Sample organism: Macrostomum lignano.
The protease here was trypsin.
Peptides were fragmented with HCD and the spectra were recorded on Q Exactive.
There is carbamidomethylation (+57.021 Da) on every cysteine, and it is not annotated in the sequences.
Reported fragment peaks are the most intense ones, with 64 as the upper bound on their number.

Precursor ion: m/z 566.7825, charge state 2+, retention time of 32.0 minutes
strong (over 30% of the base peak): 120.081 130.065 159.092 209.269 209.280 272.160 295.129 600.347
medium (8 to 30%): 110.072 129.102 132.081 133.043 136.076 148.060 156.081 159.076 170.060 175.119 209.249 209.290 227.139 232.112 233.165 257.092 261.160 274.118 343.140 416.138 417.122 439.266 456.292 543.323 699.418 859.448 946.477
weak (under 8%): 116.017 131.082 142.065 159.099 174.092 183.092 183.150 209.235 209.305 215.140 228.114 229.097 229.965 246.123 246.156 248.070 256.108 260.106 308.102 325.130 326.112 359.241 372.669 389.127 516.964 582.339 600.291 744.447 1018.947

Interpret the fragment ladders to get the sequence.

The neutral mass is 1131.550 Da for the 2+ precursor at m/z 566.7825.

Beginning at water plus a proton (19.018), read the y ions from the C-terminus:
y1 175.119: +156.101 = R
y2 246.156: +71.037 = A
y3 359.241: +113.085 = L/I
y4 456.292: +97.051 = P
y5 543.323: +87.031 = S
y6 600.347: +57.024 = G
y7 699.418: +99.071 = V
y8 859.448: +160.030 = C(+57.02)
y9 946.477: +87.029 = S
The gap from the last y ion to the whole peptide (MH+) is 186.08, which corresponds to W

Assigned peptide WSCVGSPLAR, theoretical mass 1131.550 Da. Telling L from I takes more than these masses.

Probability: 99%
Peak labels: y1 (175.12) | y2 (246.16) | y3 (359.24) | y4 (456.29) | y5 (543.32) | y6 (600.35) | y7 (699.42) | y8 (859.45) | y9 (946.48) | b2 (274.12) | y4-NH3 (439.27) | y6-H2O (582.34) | b2-H2O (256.11) | b3-H2O (416.14) | a2 (246.12) | imm C(cam) (133.04) | imm W (159.09)